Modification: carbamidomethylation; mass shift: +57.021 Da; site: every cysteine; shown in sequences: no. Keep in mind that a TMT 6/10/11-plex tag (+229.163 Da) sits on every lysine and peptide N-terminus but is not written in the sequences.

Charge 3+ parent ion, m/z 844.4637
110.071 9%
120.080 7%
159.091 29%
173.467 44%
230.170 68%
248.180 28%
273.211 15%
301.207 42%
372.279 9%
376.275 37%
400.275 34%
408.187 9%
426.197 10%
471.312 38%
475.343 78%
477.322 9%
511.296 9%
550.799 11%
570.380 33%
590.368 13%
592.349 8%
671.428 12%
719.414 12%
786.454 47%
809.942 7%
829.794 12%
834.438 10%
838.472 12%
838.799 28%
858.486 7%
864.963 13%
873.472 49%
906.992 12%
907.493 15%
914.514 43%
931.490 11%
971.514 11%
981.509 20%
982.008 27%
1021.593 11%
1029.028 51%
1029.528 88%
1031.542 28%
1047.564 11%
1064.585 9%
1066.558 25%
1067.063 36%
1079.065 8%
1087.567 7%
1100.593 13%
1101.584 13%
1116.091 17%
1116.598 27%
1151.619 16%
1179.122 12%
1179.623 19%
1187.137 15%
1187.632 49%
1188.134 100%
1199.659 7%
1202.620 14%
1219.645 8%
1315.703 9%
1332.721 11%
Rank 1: AVAVTDQWVITAGRDEDVK
Probability correct: 0.99
Other candidates: none
Calculated mass: 2530.3797 Da | Precursor mass error: -4.1 ppm | Intensity explained: 67% | Backbone bonds with an ion: 16 of 18 | From protein: Putative transcriptional repressor protein (CTHT_0005420, G0RY49) | Measured neutral mass: 2530.369 Da | Order taken from the database: T11-A12, G13-R14
Peak annotations:
159.091  imm. W
230.170  intact tag
273.211  a1
301.207  b1
372.279  a2
376.275  y1
400.275  b2
471.312  b3
475.343  y2
550.799  y8-H2O++
570.380  b4
590.368  y3
671.428  b5
719.414  y4
786.454  b6
834.438  y5
864.963  y13-NH3++
873.472  y13++
906.992  b15++
907.493  b15++ 13C
914.514  b7
971.514  b16++
981.509  y15++
982.008  y15++ 13C
1029.028  b17++
1029.528  b17++ 13C
1047.564  y7
1066.558  y17++
1067.063  y17++ 13C
1100.593  b8
1116.091  y18++
1116.598  y18++ 13C
1199.659  b9
1202.620  y9-NH3
1219.645  y9
1315.703  y10-NH3
1332.721  y10

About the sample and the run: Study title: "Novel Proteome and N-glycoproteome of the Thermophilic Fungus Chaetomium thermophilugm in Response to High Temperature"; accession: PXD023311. Species: Thermochaetoides thermophila. Proteins were cut into peptides with trypsin. Acquired on Q Exactive Plus with HCD.